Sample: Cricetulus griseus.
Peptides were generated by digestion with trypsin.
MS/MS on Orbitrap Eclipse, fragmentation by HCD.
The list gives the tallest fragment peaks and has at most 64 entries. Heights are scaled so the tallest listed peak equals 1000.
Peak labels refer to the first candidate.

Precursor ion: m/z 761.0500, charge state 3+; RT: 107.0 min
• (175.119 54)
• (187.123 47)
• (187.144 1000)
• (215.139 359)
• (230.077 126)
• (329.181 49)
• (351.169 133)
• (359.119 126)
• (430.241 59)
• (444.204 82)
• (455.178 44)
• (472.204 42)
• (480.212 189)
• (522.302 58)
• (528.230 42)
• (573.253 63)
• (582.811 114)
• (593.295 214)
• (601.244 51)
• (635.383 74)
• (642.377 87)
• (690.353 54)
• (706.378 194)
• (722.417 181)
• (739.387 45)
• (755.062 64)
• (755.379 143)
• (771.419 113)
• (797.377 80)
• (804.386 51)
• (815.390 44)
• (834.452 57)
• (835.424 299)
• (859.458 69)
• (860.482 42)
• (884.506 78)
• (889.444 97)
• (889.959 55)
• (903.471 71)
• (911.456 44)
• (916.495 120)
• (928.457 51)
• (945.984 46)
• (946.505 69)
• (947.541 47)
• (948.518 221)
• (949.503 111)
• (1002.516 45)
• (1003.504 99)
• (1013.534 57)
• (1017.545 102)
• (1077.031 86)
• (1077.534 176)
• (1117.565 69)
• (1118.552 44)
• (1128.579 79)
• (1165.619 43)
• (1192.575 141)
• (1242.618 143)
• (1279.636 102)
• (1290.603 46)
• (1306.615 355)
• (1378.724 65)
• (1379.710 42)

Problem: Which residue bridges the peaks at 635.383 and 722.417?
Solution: The spacing comes out at 87.034. That corresponds to serine (S), residue mass 87.032.

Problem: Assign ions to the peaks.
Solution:
722.417  y6
1077.534  y19²⁺+i
755.379  prec-NH3³⁺
916.495  y8
582.811  y10²⁺
1017.545  y9
1279.636  y11
1003.504  y18²⁺
889.444  y16²⁺
1077.031  y19²⁺
635.383  y5
1378.724  y12
755.062  prec-H2O³⁺
430.241  y7²⁺
522.302  y4
175.119  y1
804.386  b7
945.984  y17²⁺
739.387  y13²⁺
1002.516  b9
815.390  b15-NH3²⁺

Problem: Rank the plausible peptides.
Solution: KFDLGQDVVDFTGHSLALYR
ID confidence: 0.90
Competing matches: none
Further peaks fit a co-eluting peptide: TLNDELEIIEGM(ox)K, 2+, precursor 760.88. Ions: b2 215.139, b3 329.181, y3 351.169, b4 444.204, y4 480.212, b5 573.253, y5 593.295, y6 706.378, y7 835.424, b8 928.457, y10 1192.575, y11 1306.615